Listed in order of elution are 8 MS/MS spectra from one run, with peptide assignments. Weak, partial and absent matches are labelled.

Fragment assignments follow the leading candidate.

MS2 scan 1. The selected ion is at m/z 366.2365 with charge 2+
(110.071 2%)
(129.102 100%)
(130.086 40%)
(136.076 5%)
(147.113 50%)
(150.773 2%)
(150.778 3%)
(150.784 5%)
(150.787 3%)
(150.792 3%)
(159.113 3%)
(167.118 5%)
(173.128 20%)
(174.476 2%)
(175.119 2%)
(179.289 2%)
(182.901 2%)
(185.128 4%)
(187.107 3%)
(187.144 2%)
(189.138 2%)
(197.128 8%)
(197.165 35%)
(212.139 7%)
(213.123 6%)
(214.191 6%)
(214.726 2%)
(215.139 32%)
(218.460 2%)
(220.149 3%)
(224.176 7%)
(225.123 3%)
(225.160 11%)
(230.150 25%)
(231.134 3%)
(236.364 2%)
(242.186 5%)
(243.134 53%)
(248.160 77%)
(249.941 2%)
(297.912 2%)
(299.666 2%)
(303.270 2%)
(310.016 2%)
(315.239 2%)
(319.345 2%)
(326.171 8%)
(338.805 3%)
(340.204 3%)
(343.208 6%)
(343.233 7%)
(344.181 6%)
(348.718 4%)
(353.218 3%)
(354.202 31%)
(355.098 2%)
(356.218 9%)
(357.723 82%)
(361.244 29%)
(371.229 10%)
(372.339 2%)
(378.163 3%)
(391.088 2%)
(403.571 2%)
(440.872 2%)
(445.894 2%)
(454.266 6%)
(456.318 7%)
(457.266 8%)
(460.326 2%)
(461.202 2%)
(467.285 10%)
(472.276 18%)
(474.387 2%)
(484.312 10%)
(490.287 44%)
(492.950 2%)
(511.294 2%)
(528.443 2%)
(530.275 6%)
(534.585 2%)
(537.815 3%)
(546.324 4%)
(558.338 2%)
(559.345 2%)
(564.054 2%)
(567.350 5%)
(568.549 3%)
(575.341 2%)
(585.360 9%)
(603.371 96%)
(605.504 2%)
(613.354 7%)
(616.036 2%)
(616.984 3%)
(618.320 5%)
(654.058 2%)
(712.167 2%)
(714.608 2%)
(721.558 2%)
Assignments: -
Top hit: no confident match

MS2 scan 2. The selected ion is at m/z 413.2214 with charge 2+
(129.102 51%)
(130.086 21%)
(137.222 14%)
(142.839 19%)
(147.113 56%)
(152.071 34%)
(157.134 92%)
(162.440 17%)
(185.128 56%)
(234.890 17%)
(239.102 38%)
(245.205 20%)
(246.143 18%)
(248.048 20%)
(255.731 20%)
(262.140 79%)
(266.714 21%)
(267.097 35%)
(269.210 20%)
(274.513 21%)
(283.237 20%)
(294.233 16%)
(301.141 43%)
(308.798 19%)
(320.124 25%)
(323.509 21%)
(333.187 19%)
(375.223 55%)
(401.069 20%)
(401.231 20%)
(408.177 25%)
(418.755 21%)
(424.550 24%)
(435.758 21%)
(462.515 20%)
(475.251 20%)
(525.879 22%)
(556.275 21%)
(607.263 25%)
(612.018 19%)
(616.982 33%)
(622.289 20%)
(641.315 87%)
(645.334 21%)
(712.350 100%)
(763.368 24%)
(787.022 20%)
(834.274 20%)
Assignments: -
Top hit: unidentified

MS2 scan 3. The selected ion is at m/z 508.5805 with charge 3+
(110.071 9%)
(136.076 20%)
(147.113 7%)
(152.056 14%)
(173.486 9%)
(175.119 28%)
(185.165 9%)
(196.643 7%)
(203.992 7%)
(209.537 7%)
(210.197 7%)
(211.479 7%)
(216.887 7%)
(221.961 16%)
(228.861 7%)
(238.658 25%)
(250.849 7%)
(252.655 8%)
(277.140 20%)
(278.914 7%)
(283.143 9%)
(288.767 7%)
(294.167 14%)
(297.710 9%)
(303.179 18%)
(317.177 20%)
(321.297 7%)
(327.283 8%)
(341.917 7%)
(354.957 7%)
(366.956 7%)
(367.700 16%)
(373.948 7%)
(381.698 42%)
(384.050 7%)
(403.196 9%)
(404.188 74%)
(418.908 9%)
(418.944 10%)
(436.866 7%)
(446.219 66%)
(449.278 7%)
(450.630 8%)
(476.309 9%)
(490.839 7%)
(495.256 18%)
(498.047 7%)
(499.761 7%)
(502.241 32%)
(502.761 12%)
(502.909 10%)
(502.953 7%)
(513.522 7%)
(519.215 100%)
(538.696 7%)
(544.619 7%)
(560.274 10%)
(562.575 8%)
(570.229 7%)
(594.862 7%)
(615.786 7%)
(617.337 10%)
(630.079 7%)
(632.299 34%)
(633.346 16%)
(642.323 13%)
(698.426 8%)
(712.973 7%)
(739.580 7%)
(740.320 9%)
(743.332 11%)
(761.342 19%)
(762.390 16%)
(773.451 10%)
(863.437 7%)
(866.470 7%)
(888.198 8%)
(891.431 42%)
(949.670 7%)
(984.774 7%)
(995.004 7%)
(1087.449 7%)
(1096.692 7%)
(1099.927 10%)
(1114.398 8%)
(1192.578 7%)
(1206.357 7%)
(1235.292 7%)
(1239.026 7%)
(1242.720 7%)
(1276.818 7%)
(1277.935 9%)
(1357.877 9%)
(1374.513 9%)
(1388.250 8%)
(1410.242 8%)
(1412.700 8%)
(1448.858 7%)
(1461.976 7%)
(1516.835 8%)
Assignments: -
Top hit: none found

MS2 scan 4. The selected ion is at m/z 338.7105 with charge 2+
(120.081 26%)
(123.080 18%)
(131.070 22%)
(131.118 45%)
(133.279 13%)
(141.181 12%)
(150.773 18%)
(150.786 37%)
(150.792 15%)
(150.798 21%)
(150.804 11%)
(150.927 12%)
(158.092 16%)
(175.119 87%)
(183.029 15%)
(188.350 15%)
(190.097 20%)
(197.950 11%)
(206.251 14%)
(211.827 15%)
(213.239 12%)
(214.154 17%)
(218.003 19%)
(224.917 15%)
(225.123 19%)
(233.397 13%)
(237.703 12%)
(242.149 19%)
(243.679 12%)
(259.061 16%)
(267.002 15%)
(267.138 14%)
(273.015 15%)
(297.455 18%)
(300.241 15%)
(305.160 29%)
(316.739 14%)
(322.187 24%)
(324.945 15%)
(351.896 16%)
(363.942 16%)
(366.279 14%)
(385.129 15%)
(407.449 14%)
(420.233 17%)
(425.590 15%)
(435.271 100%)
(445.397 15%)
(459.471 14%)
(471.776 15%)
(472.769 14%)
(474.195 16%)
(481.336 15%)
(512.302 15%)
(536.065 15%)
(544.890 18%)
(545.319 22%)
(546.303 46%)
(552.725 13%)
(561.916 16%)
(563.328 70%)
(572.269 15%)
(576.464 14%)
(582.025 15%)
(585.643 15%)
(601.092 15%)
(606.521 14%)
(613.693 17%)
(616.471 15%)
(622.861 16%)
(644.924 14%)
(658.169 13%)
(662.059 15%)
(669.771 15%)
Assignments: -
Top hit: none found

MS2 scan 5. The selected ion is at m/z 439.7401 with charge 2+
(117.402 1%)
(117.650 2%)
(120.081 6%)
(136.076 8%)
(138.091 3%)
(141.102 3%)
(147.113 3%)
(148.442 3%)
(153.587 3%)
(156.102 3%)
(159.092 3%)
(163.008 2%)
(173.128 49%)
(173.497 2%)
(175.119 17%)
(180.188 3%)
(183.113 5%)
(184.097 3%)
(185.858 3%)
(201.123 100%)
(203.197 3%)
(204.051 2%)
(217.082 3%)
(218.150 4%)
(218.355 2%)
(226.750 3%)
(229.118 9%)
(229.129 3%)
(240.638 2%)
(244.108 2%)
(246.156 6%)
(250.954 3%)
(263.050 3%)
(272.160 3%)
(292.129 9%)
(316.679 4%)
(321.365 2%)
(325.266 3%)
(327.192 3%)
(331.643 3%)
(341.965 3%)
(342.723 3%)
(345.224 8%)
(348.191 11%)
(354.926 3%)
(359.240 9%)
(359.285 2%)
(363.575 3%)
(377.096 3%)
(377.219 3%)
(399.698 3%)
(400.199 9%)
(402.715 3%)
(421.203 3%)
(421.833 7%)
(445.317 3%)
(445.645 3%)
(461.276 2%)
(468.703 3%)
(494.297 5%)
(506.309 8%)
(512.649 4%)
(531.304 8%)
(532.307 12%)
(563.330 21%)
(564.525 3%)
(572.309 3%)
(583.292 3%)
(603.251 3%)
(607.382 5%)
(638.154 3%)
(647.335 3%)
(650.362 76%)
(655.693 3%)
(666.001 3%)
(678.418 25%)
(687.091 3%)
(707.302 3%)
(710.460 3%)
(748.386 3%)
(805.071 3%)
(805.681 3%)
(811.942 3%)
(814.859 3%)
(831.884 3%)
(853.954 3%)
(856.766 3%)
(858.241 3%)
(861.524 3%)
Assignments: 175.119 (y1+ +R), 246.156 (y2+ +A), 359.240 (y3+ +I), 506.309 (y4+ +F), 563.330 (y5+ +G), 650.362 (y6+ +S), 229.118 (b2+ +DL), 229.129 (y2-NH3+), 316.679 (y6-H2O++), 201.123 (a2+), 292.129 (int(SGF)), 120.081 (imm(F))
Top hit: DLSGFIAR - 95%
Calculated mass: 877.4658 Da; Protein match: Nudix hydrolase domain-containing protein (CHLRE_13g582201v5, A0A2K3D0H1)

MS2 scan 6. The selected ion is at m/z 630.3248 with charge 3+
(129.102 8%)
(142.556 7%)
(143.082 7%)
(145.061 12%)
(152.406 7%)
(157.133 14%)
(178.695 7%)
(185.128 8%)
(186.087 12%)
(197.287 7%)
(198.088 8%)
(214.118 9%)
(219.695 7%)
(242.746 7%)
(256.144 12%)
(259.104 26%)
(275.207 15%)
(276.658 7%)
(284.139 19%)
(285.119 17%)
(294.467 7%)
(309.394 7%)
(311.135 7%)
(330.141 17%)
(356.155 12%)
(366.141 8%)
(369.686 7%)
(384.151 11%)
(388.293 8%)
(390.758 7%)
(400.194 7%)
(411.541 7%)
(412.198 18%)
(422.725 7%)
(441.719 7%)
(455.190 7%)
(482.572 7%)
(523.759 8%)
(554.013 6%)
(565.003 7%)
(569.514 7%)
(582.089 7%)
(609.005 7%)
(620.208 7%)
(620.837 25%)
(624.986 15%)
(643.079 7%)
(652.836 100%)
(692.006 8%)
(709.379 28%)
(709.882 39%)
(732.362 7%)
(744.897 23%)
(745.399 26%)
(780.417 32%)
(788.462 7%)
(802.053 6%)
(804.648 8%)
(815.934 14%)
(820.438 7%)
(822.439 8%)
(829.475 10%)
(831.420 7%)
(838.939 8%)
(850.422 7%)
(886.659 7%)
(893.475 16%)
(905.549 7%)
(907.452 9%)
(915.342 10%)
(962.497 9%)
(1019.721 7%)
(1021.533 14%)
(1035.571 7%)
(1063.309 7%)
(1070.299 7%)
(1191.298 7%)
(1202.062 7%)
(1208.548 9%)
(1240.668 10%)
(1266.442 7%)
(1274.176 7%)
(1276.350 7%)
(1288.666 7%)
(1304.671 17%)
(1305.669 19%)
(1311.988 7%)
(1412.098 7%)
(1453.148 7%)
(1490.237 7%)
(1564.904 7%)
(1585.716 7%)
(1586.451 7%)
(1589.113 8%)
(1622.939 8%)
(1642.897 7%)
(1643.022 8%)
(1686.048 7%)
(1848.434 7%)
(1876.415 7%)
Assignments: -
Top hit: unassigned

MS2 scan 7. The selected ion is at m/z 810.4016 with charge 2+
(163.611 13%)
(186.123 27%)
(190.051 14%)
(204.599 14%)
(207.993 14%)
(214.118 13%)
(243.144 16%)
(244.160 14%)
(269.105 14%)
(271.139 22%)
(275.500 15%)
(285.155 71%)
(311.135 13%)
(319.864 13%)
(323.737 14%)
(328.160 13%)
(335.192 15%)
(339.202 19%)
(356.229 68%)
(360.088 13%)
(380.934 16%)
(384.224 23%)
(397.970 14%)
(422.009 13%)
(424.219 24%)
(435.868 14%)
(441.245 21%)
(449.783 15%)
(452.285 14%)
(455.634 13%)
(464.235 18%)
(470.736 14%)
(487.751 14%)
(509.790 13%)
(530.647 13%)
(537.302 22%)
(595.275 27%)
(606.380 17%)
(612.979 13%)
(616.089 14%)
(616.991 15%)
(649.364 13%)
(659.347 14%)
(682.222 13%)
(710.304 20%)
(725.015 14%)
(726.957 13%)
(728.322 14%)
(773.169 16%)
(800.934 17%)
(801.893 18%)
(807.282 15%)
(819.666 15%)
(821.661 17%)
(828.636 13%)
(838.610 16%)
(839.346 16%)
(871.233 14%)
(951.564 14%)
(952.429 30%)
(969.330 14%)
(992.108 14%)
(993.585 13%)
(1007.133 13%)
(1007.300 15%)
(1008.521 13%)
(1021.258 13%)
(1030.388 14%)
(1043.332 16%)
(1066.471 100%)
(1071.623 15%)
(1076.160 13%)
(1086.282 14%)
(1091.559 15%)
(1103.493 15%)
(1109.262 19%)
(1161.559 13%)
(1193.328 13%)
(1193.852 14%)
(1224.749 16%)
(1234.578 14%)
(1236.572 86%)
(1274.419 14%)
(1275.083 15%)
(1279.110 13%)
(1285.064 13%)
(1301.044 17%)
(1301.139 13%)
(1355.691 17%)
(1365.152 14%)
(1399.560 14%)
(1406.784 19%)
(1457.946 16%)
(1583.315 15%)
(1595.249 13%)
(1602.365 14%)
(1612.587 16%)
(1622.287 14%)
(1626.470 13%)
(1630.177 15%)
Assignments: -
Top hit: unidentified

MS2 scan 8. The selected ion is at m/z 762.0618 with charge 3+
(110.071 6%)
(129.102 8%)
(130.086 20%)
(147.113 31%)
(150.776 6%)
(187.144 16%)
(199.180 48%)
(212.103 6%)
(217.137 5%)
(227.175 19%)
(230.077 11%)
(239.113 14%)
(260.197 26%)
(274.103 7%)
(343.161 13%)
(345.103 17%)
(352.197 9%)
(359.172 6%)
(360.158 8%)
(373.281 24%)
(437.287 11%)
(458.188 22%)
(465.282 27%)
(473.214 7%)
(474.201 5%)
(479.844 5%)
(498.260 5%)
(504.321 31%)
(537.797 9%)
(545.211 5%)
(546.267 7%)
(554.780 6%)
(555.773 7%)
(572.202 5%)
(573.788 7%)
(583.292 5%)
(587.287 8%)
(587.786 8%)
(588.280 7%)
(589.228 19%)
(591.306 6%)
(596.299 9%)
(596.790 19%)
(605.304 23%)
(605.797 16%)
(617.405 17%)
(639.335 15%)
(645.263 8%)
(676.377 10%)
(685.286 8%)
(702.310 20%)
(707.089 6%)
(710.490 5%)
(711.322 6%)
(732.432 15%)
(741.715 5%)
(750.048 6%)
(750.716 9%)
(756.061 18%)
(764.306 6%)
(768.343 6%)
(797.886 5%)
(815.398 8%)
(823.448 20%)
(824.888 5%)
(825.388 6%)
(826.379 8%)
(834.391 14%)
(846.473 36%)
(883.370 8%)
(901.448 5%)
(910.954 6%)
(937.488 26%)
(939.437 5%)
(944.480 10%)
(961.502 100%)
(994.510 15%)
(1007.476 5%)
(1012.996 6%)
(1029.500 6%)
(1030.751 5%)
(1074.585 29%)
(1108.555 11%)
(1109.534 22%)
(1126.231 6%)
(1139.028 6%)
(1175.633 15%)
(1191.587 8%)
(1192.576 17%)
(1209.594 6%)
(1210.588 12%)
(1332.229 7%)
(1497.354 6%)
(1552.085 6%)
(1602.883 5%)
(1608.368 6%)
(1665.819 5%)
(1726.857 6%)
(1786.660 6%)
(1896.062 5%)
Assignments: -
Top hit: no confident match

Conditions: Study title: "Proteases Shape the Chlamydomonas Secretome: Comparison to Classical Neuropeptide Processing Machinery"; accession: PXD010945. Organism: Chlamydomonas reinhardtii. Soluble secretome of mating Chlamydomonas reinhardtii gametes (plus and minus mixed) was analysed to find proteases and cleaved extracellular matrix proteins such as pherophorins. Proteins were fractionated by SDS-PAGE gel slices and identified by LC-MS/MS. Runs are replicate secretome preparations without a comparison between conditions. Recorded for this sample: material: soluble secretome of mating gametes; extract: SDS-PAGE gel slice, tryptic digest. The protease used was trypsin. Measurements were performed with Orbitrap Fusion as the instrument.